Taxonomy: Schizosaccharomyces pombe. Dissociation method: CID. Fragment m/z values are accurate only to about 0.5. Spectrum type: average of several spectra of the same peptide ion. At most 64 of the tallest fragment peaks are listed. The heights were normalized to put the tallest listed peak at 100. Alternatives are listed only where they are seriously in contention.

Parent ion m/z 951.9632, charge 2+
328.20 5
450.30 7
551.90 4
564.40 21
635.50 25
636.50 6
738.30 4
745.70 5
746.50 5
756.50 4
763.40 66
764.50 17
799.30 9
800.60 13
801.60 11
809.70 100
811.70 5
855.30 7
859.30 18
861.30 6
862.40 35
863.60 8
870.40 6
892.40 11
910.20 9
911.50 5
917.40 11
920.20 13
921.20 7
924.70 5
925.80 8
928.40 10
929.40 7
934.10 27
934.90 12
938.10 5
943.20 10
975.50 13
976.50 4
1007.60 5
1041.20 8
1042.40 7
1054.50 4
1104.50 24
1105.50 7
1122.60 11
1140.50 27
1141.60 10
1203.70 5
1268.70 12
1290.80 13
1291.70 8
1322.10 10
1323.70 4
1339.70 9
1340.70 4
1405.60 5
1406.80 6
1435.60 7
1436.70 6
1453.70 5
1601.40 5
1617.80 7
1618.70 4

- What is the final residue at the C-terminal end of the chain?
  R, arginine.

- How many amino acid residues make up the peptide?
  It contains 17 residues.

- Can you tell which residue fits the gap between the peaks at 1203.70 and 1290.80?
  Observed 87.10, residue mass 87.03, matched to serine (S).

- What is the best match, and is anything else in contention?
  GEVPDDSVELVQANFQR, 99%

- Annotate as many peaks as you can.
  450.30: y3, 564.40: y4, 635.50: y5, 636.50: y5 iso1, 746.50: y6-NH3, 763.40: y6, 764.50: y6 iso1, 799.30: b8, 800.60: y14-H2O²⁺, 809.70: y14²⁺, 859.30: y15²⁺, 862.40: y7, 863.60: y7 iso1, 910.20: b9-H2O, 928.40: b9, 929.40: b9 iso1, 943.20: parent-H2O²⁺, 975.50: y8, 976.50: y8 iso1, 1104.50: y9, 1105.50: y9 iso1, 1122.60: b11-H2O, 1140.50: b11, 1141.60: b11 iso1, 1203.70: y10, 1268.70: b12, 1290.80: y11, 1291.70: y11 iso1, 1339.70: b13, 1340.70: b13 iso1, 1405.60: y12, 1435.60: b14-H2O, 1453.70: b14, 1617.80: y14, 1618.70: y14 iso1

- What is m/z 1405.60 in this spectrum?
  m/z 1405.60 represents y12, namely the last 12 residues (DSVELVQANFQR), charge 1+.

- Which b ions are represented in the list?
  b8, b9, b11, b12, b13 and b14.

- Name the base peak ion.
  For m/z 809.70, the assignment is y14²⁺: the last 14 residues (PDDSVELVQANFQR), charge 2+.

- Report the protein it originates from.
  Septation protein imp2 (imp2, Q10199), residues 295 to 311.